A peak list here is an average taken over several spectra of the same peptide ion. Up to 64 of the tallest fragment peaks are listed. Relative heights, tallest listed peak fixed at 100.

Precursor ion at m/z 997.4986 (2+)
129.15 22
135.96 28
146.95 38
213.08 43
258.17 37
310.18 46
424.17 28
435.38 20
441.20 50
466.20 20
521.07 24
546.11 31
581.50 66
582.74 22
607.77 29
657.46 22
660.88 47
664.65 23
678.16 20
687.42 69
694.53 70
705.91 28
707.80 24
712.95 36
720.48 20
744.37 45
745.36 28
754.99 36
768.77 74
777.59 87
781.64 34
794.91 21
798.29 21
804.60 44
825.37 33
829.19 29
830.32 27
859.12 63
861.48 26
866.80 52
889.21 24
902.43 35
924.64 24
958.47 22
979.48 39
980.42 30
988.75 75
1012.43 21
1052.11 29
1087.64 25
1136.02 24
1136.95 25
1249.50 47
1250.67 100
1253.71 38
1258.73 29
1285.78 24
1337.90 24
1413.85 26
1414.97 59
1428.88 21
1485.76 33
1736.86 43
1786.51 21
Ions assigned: 310.18 (y2 +YK); 441.20 (y3 +M); 657.46 (y5 +SE); 744.37 (y6 +S); 707.80 (y13++); 1736.86 (y16 +PLI); 258.17 (b2 +RT); 581.50 (b5 +PLI); 694.53 (b6 +I); 781.64 (b7 +S); 1250.67 (b12); 712.95 (b14++ +SS); 777.59 (b15++ +E); 924.64 (b17++ +MY); 424.17 (y3-NH3); 129.15 (a1 or y1-H2O); 988.75 (p-H2O++); 135.96 (imm. Y); 745.36 (y6 isotope)
Call: RTPLIISGPAEDSSEMYK
Estimated probability: 99%
Modifications: none
Share of listed intensity explained: 37%
Bonds covered: 10 of 17
Protein: Protein translocase subunit SecA (secA, P10408)

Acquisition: Source species: Escherichia coli. Acquired with HCD fragmentation. Fragments were measured at unit resolution, so match them within 0.5 m/z.